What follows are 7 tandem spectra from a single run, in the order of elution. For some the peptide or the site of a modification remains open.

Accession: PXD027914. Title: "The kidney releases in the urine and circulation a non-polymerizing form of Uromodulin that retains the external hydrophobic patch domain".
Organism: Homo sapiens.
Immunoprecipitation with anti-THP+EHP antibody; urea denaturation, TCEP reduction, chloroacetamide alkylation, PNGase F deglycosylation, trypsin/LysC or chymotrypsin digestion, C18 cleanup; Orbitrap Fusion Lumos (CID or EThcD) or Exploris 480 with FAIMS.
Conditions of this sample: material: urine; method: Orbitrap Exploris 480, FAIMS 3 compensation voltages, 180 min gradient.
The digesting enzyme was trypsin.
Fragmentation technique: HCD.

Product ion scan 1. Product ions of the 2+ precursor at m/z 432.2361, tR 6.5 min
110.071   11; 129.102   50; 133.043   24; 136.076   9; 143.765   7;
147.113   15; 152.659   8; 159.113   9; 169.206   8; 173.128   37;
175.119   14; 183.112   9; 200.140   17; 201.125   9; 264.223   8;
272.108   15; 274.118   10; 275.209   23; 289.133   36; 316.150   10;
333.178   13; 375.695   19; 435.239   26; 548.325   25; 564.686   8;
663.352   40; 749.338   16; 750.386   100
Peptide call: LSDLC[Carbamidomethyl]KK (0.99)
Mods: carbamidomethylation on C5; Bonds covered: 6 of 6; From protein: Immunoglobulin J chain (JCHAIN, P01591); Observed mass: 862.458 Da
Ion assignments: 129.10 (y1-H2O), 133.04 (immonium C(cam)), 147.11 (y1), 173.13 (a2), 183.11 (b2-H2O), 201.13 (b2), 275.21 (y2), 289.13 (int. C[Carbamidomethyl]K), 316.15 (b3), 375.70 (y6²⁺), 435.24 (y3), 548.33 (y4), 663.35 (y5), 750.39 (y6)

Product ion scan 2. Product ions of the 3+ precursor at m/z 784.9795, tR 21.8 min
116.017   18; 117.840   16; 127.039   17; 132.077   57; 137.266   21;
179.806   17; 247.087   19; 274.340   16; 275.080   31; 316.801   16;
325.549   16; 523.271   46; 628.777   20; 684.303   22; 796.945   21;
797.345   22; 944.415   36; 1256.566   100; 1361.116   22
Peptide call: NC[Carbamidomethyl]N[Deamidated]STETC[Carbamidomethyl]QPSQFNC[Carbamidomethyl]PNHR isolated at M+1 (0.70); else NC[Carbamidomethyl]NSTETC[Carbamidomethyl]Q[Deamidated]PSQFNC[Carbamidomethyl]PNHR isolated at M+1 (0.15)
From protein: Low-density lipoprotein receptor-related protein 2 (LRP2, P98164); Observed mass: 2351.917 Da (M+1 peak)
Ion assignments under the best match: 247.09 (a2), 275.08 (b2), 523.27 (y4), 628.78 (y10²⁺), 684.30 (y11-NH3²⁺), 797.35 (y6), 944.42 (y7), 1256.57 (y10)

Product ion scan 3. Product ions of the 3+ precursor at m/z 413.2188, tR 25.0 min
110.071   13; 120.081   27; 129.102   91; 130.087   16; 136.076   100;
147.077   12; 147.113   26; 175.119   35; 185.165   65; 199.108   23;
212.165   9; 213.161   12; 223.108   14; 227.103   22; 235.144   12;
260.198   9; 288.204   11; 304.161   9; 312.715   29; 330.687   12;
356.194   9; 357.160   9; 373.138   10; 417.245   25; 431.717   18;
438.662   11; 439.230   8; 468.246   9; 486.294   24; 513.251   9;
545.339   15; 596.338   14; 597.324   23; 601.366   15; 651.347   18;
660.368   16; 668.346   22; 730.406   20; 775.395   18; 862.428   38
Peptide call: LVYSDDKLER (0.99)
Mods: none; Bonds covered: 8 of 9; From protein: Atrial natriuretic peptide receptor 3 (NPR3, P17342); Observed mass: 1236.635 Da
Ion assignments: 136.08 (immonium Y), 175.12 (y1), 185.17 (a2), 213.16 (b2), 304.16 (y2), 330.69 (y5²⁺), 417.25 (y3), 431.72 (y7²⁺), 513.25 (y8²⁺), 545.34 (y4), 660.37 (y5), 775.40 (y6), 862.43 (y7)

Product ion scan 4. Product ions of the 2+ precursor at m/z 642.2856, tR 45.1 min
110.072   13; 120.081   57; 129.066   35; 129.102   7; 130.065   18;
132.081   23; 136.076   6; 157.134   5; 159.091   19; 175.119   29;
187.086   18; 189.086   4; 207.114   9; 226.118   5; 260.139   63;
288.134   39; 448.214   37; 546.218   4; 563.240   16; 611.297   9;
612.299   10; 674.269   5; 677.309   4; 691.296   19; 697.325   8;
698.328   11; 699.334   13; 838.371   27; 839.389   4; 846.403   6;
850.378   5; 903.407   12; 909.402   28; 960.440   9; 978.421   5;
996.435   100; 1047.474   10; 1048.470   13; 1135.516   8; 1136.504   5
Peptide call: TWSAFQN[Deamidated]GTDR (0.99)
Mods: deamidation on N7; Bonds covered: 7 of 10; From protein: Low-density lipoprotein receptor-related protein 2 (LRP2, P98164); Observed mass: 1282.557 Da
Ion assignments: 120.08 (immonium F), 159.09 (immonium W), 175.12 (y1), 260.14 (a2), 288.13 (b2), 448.21 (y4), 546.22 (y5-NH3), 563.24 (y5), 674.27 (y6-NH3), 691.30 (y6), 838.37 (y7), 909.40 (y8), 978.42 (y9-H2O), 996.44 (y9)

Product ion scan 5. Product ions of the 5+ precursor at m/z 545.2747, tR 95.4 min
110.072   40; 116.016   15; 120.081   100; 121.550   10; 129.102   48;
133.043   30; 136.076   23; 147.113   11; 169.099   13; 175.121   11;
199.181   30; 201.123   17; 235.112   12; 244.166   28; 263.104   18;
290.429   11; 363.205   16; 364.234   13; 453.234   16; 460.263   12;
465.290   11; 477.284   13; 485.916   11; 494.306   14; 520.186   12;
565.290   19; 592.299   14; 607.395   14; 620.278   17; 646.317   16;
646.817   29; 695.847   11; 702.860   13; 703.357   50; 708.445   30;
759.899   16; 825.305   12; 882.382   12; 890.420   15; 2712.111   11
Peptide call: KSFPC[Carbamidomethyl]FDEPAMKAEFN[Deamidated]ITLIHPK isolated at M+1 (0.90)
Mods: carbamidomethylation on C5 and deamidation on N16; Bonds covered: 9 of 22; From protein: Aminopeptidase N (ANPEP, P15144); Observed mass: 2721.337 Da (M+1 peak)
Ion assignments: 110.07 (immonium H), 120.08 (immonium F), 129.10 (y1-H2O), 133.04 (immonium C(cam)), 147.11 (y1), 244.17 (y2), 363.21 (b3), 364.23 (int. LIH), 460.26 (b4), 477.28 (y4-NH3), 494.31 (y4), 520.19 (int. PC[Carbamidomethyl]FD), 607.40 (y5), 620.28 (b5), 708.45 (y6), 882.38 (b7)

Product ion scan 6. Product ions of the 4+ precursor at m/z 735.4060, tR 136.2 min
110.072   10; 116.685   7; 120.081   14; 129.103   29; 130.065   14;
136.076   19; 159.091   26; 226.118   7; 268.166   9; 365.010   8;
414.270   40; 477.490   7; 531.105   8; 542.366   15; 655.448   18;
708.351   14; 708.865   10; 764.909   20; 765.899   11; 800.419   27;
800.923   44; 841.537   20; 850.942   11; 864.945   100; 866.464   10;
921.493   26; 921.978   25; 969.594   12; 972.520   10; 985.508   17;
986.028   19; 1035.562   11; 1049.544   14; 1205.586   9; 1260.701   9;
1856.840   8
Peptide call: LRN[Deamidated]VSWATGRSWLAELQQWLKPGLK (0.40)
Observed mass: 2937.595 Da
Ion assignments: 129.10 (y1-H2O), 159.09 (immonium W), 268.17 (int. PGL), 414.27 (y4), 542.37 (y5), 655.45 (y6), 708.35 (b12²⁺), 764.91 (b13²⁺), 800.42 (b14²⁺), 800.92 (b14²⁺ iso1), 841.54 (y7), 864.95 (b15²⁺), 921.49 (b16²⁺), 969.59 (y8), 985.51 (b17²⁺), 1049.54 (b18²⁺)

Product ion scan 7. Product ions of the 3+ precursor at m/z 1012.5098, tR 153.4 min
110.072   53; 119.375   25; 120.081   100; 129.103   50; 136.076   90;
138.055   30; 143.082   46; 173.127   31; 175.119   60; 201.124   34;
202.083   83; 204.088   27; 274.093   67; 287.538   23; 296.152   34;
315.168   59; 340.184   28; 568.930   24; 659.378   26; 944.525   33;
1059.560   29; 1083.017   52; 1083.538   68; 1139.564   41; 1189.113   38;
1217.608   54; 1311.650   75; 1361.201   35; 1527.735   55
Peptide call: SNLVGMGVIPLEYLPGENADALGLTGQER plus a sodium ion in place of a proton (+21.982 Da), site not determined (0.40)
Observed mass: 3034.508 Da
Ion assignments: 136.08 (immonium Y), 175.12 (y1), 202.08 (b2), 315.17 (b3), 944.53 (y9), 1059.56 (y10), 1083.02 (y20²⁺), 1139.56 (y21²⁺), 1189.11 (y22²⁺), 1217.61 (y23²⁺), 1311.65 (y25²⁺), 1361.20 (y26²⁺), 1527.74 (y15)